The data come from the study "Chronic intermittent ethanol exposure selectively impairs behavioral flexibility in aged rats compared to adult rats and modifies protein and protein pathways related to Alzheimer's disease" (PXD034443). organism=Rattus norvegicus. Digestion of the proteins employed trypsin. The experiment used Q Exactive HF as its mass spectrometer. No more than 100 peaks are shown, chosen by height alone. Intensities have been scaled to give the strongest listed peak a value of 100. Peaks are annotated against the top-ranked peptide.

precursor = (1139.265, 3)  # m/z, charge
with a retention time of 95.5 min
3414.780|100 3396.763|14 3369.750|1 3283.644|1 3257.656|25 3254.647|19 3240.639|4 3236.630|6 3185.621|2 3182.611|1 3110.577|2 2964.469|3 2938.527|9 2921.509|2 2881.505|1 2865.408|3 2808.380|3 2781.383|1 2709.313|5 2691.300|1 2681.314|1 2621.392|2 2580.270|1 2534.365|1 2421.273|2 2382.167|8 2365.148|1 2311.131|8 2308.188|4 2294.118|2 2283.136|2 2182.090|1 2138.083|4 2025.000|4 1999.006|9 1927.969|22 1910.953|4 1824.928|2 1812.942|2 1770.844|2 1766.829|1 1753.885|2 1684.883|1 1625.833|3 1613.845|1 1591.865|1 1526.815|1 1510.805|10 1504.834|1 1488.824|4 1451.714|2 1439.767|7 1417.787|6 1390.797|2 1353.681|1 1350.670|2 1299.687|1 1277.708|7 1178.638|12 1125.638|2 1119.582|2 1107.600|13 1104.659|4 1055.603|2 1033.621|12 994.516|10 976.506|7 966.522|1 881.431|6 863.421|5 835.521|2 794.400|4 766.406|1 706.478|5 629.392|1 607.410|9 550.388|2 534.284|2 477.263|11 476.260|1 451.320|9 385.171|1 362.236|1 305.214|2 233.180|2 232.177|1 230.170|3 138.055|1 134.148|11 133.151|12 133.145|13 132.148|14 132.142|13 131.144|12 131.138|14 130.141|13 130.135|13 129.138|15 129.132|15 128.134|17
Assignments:
128.13  reporter ion
129.13  reporter ion
129.14  reporter ion
130.14  reporter ion
130.14  reporter ion
131.14  reporter ion
131.14  reporter ion
132.14  reporter ion
132.15  reporter ion
133.15  reporter ion
133.15  reporter ion
134.15  reporter ion
305.21  cleaved tag
362.24  b1
385.17  internal-APSE
451.32  y1
477.26  b2
534.28  b3
550.39  y2
607.41  y3
706.48  y4
766.41  a5
794.40  b5
835.52  y5
863.42  b6-H2O
881.43  b6
966.52  a7
976.51  b7-H2O
994.52  b7
1033.62  y7
1104.66  y8
1107.60  b8
1119.58  y19(2+)
1178.64  b9
1277.71  b10
1390.80  b11
1417.79  y11
1488.82  y12
1504.83  b12
1591.87  b13
1625.83  y13
1753.89  y14
1824.93  y15
1910.95  b16-NH3
1927.97  b16
1999.01  b17
2294.12  b20-H2O
2365.15  b21-H2O
2921.51  y26-H2O
Putative peptide: [TMTpro]-GDGPYSLIAVINSAQDAPSEAPTEVGVK[TMTpro] and a sodium ion in place of a proton (+21.982 Da), position not fixed by the fragments, probability 0.90
Protein: Contactin-1 (Cntn1, Q63198)
Protein positions: 793-820